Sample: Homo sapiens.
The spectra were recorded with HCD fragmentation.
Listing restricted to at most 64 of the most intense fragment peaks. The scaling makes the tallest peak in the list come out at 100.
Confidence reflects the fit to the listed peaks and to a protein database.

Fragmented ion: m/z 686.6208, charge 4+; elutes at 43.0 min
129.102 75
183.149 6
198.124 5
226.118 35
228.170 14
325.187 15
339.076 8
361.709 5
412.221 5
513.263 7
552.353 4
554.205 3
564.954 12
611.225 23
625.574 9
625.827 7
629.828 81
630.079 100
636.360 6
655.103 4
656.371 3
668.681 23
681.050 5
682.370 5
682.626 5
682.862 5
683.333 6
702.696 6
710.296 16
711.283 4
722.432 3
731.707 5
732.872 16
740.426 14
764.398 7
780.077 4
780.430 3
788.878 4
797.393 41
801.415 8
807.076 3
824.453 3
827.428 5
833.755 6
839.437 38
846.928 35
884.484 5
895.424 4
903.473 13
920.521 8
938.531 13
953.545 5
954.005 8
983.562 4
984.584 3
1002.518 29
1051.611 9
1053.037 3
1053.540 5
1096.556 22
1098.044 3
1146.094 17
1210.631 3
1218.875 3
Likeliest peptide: KVPQVSTPTLVEVSRNLGKVGSKC[Carbamidomethyl]C[Carbamidomethyl] - 99%
PTMs: carbamidomethylation on C24 and carbamidomethylation on C25; Chemical formula: C116H203N35O37S2; Monoisotopic mass: 2742.4521 Da; Intensity explained: 78%; Bond coverage: 17 of 24; Protein match: Albumin (ALB, P02768); Protein positions: 438-462; Organism: Homo sapiens; Neutral mass: 2742.454 Da
Ions assigned: 630.079 -> y23++++ iso1 | 629.828 -> y23++++ | 797.393 -> y14++ | 839.437 -> y23+++ | 226.118 -> int(PQ) | 846.928 -> y15++ | 1002.518 -> y18++ | 611.225 -> y5 | 668.681 -> y18+++ | 1096.556 -> y20++ | 1146.094 -> y21++ | 732.872 -> y13++ | 710.296 -> y6 | 325.187 -> int(VPQ) | 228.170 -> b2 | 740.426 -> b7 | 903.473 -> y16++ | 938.531 -> b9 | 564.954 -> y15+++ | 1051.611 -> b10 | 920.521 -> b9-H2O | 339.076 -> y2 | 954.005 -> y17++ | 513.263 -> int(PQVST) | 764.398 -> y21+++ | 683.333 -> y12++ | 953.545 -> b18++ | 198.124 -> int(PQ-CO) | 682.370 -> p-NH3++++ | 1053.540 -> y19++ iso1 | 412.221 -> int(PQVS) | 682.626 -> p-NH3++++ iso1 | 361.709 -> b7-H2O++ | 552.353 -> b5 | 788.878 -> y14-NH3++ | 807.076 -> y22+++ | 554.205 -> y4 | 1053.037 -> y19++